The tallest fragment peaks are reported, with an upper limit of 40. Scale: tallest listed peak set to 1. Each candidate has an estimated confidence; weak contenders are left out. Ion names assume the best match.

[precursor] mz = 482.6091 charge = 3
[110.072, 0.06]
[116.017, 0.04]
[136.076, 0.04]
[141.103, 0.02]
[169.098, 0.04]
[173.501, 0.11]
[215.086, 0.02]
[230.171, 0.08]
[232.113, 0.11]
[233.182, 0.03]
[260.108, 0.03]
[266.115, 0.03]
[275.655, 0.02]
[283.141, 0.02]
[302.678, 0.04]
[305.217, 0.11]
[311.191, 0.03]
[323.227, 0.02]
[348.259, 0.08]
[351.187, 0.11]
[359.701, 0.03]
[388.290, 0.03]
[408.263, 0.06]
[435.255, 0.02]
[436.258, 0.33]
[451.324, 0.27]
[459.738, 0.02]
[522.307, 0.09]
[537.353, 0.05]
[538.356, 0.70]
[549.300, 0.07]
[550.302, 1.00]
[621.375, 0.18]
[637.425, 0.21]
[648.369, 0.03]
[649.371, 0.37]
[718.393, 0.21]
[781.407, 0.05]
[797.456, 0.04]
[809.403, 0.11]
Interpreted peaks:
y1 451.324
y2 538.356
y3 637.425
y4 797.456
b1 436.258
b2 550.302
b3 649.371
b4 809.403
a1 408.263
a2 522.307
a3 621.375
a4 781.407
internal VC[Carbamidomethyl]-28 232.113
internal VC[Carbamidomethyl] 260.108
cleaved tag 305.217
Leading candidate: [TMTpro]-MNVC[Carbamidomethyl]VSK[TMTpro] 99%
Calculated monoisotopic mass: 1444.8027 Da | Mass error: +1.9 ppm | Cleavages seen: 6 of 6 | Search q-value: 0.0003 | Precursor neutral mass: 1444.805 Da

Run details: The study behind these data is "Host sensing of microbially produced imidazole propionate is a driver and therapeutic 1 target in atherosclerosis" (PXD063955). Sampled organism(s): Mus musculus. For digestion, trypsin was used. Instrument: Orbitrap Fusion (fragmentation by HCD).